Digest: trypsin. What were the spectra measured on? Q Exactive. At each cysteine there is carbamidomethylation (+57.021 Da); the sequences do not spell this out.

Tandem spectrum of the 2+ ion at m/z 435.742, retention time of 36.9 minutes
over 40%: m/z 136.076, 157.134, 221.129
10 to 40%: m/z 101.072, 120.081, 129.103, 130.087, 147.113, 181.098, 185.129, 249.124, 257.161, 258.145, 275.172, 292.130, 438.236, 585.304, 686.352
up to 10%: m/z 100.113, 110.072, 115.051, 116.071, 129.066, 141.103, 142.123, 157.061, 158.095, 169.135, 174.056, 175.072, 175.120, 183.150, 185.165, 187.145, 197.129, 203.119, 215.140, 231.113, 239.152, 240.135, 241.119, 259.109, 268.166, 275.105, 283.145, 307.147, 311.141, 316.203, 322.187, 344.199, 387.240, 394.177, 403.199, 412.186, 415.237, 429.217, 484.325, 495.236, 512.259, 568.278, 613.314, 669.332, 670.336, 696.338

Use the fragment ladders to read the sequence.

The 2+ precursor ion, m/z 435.742, has neutral mass 869.469 Da.

y series, C-terminal residue first, counted from water plus a proton (19.018):
y1 147.113: +128.095 = K
y2 275.172: +128.059 = Q
y3 438.236: +163.064 = Y
y4 585.304: +147.068 = F
y5 686.352: +101.048 = T
MH+ minus the last y ion: 184.12 = a gap (could be A + L/I, in either order)

Putting the steps together: <184.12>TFYQK. This is not a full sequence.

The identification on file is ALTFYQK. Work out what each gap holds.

The gap of 184.12 is AL, calculated 184.121.
Calculated mass 869.465 Da; observed 869.469 Da.

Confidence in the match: very high
Assigned peaks:
- 101.072: imm Q
- 120.081: imm F
- 129.103: y1-H2O+
- 130.087: y1-NH3+
- 136.076: imm Y
- 147.113: y1+
- 157.134: a2+
- 185.129: b2+
- 187.145: internal-LT-CO
- 197.129: internal-LT-H2O
- 215.140: internal-LT
- 221.129: internal-TF-CO
- 231.113: internal-TF-H2O
- 249.124: internal-TF
- 257.161: y2-H2O+
- 258.145: y2-NH3+
- 268.166: b3-H2O+
- 275.172: y2+
- 283.145: internal-FY-CO
- 292.130: internal-YQ
- 311.141: internal-FY
- 394.177: internal-TFY-H2O
- 412.186: internal-TFY
- 415.237: b4-H2O+
- 438.236: y3+
- 568.278: y4-NH3+
- 585.304: y4+
- 669.332: y5-NH3+
- 686.352: y5+